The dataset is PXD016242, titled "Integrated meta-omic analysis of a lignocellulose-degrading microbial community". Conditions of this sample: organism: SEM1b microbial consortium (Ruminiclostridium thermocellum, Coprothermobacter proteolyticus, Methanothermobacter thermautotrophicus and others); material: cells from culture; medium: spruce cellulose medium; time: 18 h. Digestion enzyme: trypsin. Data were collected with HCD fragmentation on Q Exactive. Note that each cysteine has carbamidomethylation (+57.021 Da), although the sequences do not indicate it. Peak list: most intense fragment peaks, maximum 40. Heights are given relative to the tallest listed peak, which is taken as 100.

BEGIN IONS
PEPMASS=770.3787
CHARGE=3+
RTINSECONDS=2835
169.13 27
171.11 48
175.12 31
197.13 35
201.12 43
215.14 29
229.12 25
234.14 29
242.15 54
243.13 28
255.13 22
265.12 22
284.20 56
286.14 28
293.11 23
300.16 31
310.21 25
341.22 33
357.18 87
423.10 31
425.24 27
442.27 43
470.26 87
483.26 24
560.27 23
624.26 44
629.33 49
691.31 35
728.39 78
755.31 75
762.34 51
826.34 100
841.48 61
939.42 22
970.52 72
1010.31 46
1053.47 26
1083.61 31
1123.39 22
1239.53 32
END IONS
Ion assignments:
y2 +SK: 234.14
y5 +NM[+15.9949]E: 624.26
y6 +M: 755.31
y7 +A: 826.34
y8 +L: 939.42
y9 +N: 1053.47
y11 +GE: 1239.53
b3 +ADI: 300.16
b4 +G: 357.18
b5 +L: 470.26
y5-CH4SO: 560.27
y6-CH4SO: 691.31
y7-CH4SO: 762.34
a5: 442.27
internal GLA: 242.15
internal IGL: 284.20
internal DIG: 286.14
internal GLIG: 341.22
Rank 1: ADIGLIGLAVM[+15.9949]GENLAMNM[+15.9949]ESK [90%]
PTMs: oxidation on M11 and oxidation on M19
Cleavages seen: 10 of 21
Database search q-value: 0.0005
From protein: 6-phosphogluconate dehydrogenase, decarboxylating (gnd, L7VV64)
Species: Thermoclostridium stercorarium
Residues the ladder does not order: A1-I3, I6-M11, G12-E13, N18-E20, S21-K22